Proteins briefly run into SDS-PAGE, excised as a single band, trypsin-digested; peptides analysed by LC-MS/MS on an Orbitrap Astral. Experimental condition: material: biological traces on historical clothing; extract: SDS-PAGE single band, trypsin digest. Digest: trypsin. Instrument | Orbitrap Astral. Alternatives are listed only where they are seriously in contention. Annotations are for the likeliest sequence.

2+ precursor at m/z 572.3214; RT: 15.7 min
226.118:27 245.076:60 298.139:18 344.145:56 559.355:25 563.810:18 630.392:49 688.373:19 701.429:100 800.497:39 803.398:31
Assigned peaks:
| m/z | ion |
|---|---|
| 559.36 | y5 |
| 630.39 | y6 +A |
| 701.43 | y7 +A |
| 800.50 | y8 +V |
| 245.08 | b2 +ED |
| 344.15 | b3 +V |
| 563.81 | precursor-NH3^2 |
Likeliest peptide: EDVVAAVANKK, probability 99%
Elemental formula: C49H86N14O17; Error: -1.1 ppm; Observed mass: 1142.628 Da